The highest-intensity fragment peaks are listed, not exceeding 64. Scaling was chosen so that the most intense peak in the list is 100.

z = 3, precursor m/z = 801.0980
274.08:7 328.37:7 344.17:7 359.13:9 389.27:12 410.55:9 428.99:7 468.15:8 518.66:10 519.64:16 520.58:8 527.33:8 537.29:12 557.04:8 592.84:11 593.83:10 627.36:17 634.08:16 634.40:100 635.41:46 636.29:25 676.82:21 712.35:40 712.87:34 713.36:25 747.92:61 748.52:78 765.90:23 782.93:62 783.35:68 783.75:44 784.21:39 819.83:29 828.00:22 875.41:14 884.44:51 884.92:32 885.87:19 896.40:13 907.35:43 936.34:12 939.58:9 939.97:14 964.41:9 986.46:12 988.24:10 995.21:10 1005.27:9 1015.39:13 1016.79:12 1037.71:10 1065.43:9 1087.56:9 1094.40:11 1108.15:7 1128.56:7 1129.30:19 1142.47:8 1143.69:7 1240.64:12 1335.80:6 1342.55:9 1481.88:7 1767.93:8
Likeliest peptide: NIAEVVSQADIVIAACGIPQYVK, probability 0.90
Mods: none
Elemental formula: C107H177N27O33S
Precursor mass error: -0.0 ppm
From protein: C-1-tetrahydrofolate synthase, mitochondrial (MIS1, P09440)
Residues: 230-252
Protein's organism: Saccharomyces cerevisiae
Neutral mass: 2400.272 Da
Order not shown by the fragments: N1-I2, A3-V5, V6-I13, C16-G17, Q20-V22
Matched peaks: y4 (537.29), y5 (634.40), y8 (907.35), y21++ (1087.56), b5 (527.33), b13++ (676.82), b14++ (712.35), b15++ (747.92), b17++ (828.00), b18 (1767.93), b18++ (884.44), b22++ (1128.56), b13-NH3 (1335.80), b18-H2O++ (875.41), y5 iso1 (635.41)

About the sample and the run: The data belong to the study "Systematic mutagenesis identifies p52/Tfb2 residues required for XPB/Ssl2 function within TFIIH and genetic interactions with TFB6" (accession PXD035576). Species of origin: Saccharomyces cerevisiae. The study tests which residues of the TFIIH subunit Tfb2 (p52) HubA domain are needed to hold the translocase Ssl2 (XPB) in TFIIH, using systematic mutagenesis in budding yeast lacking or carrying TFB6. Sample details: material: Rad3-protein A immunoprecipitate (TFIIH) from whole-cell extract; medium: CSM minus leucine; extract: IgG pull-down, TEV elution, trypsin digest. The peptides come from proteins digested with trypsin. MS instrument: Orbitrap Eclipse. MS2 resolution: low (0.5 m/z tolerance).